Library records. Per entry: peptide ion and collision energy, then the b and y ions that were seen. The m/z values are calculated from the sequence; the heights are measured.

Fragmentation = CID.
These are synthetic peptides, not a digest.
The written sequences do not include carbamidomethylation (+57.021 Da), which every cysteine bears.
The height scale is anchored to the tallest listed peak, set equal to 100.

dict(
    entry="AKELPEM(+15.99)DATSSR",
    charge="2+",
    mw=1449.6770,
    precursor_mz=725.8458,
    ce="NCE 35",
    peaks=[(1009.425,100,"y9"),(442.266,20,"b4"),(1122.510,19,"y10"),(521.268,15,"y5"),(1251.552,15,"y11"),(505.216,12,"y9++"),(930.424,11,"b8"),(329.182,6,"b3"),(561.758,5,"y10++"),(636.295,4,"y6"),(690.327,4,"y12++"),(783.330,4,"y7"),(912.373,4,"y8"),(668.361,3,"b6"),(349.183,2,"y3"),(450.231,2,"y4"),(595.274,1,"b11++"),(626.280,1,"y11++"),(815.397,1,"b7"),(1102.509,1,"b10")]
)

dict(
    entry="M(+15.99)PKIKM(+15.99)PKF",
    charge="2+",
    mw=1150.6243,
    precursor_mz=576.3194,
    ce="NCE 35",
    peaks=[(493.780,100,"b8++"),(454.275,59,"y7++"),(502.802,18,"y8++"),(391.234,16,"y3"),(779.448,12,"y6"),(486.274,10,"b4"),(429.732,9,"b7++"),(666.364,9,"y5"),(538.269,8,"y4"),(761.405,8,"b6"),(907.543,8,"y7"),(614.369,7,"b5"),(373.190,6,"b3"),(294.181,5,"y2"),(245.095,3,"b2"),(390.228,3,"y6++"),(858.458,3,"b7"),(166.086,2,"y1"),(1004.596,2,"y8"),(381.206,1,"b6++")]
)

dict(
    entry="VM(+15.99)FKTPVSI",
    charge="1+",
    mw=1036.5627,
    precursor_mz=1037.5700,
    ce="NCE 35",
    peaks=[(623.322,100,"b5"),(819.443,39,"b7"),(522.274,27,"b4"),(906.475,22,"b8"),(791.466,21,"y7"),(394.180,11,"b3"),(516.303,10,"y5"),(644.398,10,"y6"),(415.255,5,"y4"),(720.375,3,"b6"),(938.502,3,"y8")]
)

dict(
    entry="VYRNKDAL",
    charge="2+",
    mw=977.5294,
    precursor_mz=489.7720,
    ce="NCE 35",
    peaks=[(424.225,100,"b7++"),(388.706,34,"b6++"),(661.378,29,"b5"),(776.405,26,"b6"),(440.238,24,"y7++"),(716.405,15,"y6"),(203.139,11,"y2"),(419.240,10,"b3"),(331.193,7,"b5++"),(263.139,6,"b2"),(533.283,6,"b4"),(446.261,5,"y4"),(560.304,5,"y5"),(879.468,4,"y7"),(847.442,3,"b7"),(318.166,2,"y3"),(358.706,2,"y6++")]
)

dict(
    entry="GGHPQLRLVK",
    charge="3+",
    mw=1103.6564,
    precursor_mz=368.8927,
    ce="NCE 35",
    peaks=[(427.285,100,"y7++"),(479.783,21,"b9++"),(252.109,20,"b3"),(430.248,16,"b8++"),(495.814,11,"y8++"),(147.113,4,"y1"),(359.265,4,"y3"),(524.325,3,"y9++"),(373.706,2,"b7++"),(628.450,2,"y5"),(349.162,1,"b4"),(378.758,1,"y6++")]
)

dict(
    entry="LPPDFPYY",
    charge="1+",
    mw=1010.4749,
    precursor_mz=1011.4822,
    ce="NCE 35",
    peaks=[(570.292,100,"b5"),(898.398,85,"y7"),(830.408,43,"b7"),(801.345,33,"y6"),(589.266,23,"y4"),(442.197,19,"y3"),(667.345,7,"b6"),(423.224,3,"b4"),(345.145,2,"y2")]
)

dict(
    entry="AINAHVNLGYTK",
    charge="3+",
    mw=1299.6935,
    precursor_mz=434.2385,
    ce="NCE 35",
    peaks=[(558.793,100,"y10++"),(185.128,5,"b2"),(501.772,4,"y9++"),(466.253,3,"y8++"),(411.224,1,"y3"),(468.245,1,"y4"),(615.336,1,"y11++")]
)

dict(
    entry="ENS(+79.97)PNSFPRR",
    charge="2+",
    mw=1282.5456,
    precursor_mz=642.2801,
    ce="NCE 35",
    peaks=[(437.238,100,"y7++"),(428.273,21,"y3"),(575.341,20,"y4"),(577.759,19,"y9++"),(520.737,12,"y8++"),(873.469,6,"y7"),(555.224,5,"b9++"),(662.373,5,"y5"),(331.690,4,"y5++"),(411.091,4,"b3"),(622.187,4,"b5"),(244.093,3,"b2"),(508.144,3,"b4"),(709.219,3,"b6"),(1040.467,3,"y8"),(388.712,2,"y6++"),(856.287,2,"b7"),(1109.441,1,"b9"),(1154.510,1,"y9")]
)

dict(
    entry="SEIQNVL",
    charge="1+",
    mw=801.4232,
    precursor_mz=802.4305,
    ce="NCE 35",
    peaks=[(671.336,100,"b6"),(572.267,6,"b5"),(458.225,3,"b4"),(586.356,3,"y5"),(473.272,2,"y4")]
)

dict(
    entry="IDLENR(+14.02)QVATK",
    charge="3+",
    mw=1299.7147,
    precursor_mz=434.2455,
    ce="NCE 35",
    peaks=[(536.809,100,"y9++"),(594.323,86,"y10++"),(480.267,12,"y8++"),(229.118,11,"b2"),(415.746,11,"y7++"),(585.288,3,"b5"),(319.198,2,"y3"),(358.724,2,"y6++"),(418.266,2,"y4"),(342.202,1,"b3"),(471.245,1,"b4")]
)

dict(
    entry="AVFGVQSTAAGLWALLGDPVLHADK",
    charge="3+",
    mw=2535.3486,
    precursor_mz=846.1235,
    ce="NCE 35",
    peaks=[(1032.050,100,"y20++"),(968.020,65,"y19++"),(1110.095,52,"y22++"),(1183.629,32,"y23++"),(924.504,23,"y18++"),(873.981,17,"y17++"),(1081.584,17,"y21++"),(802.943,15,"y15++"),(951.489,13,"y9"),(474.271,11,"b5"),(779.441,8,"y7"),(375.203,7,"b4"),(602.330,7,"b6"),(932.484,7,"b10"),(838.462,6,"y16++"),(774.433,4,"y14++"),(1064.573,4,"y10"),(390.224,3,"y7++"),(470.236,3,"y4"),(682.388,3,"y6"),(689.362,3,"b7"),(717.891,3,"y13++"),(894.468,3,"y8"),(989.505,3,"b11"),(1102.589,3,"b12"),(318.181,1,"b3"),(583.320,1,"y5"),(861.446,1,"b9"),(1138.115,1,"b23++"),(1195.629,1,"b24++")]
)

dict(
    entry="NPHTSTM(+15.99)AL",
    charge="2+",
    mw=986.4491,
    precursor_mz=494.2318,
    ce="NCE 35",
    peaks=[(428.685,100,"b8++"),(785.325,20,"b7"),(856.362,15,"b8"),(203.139,12,"y2"),(437.210,12,"y8++"),(393.166,10,"b7++"),(350.174,5,"y3"),(450.210,5,"b4"),(451.222,5,"y4"),(776.361,5,"y7"),(212.103,3,"b2"),(538.254,3,"y5"),(638.289,3,"b6"),(639.302,3,"y6"),(388.684,2,"y7++"),(537.242,2,"b5"),(349.162,1,"b3")]
)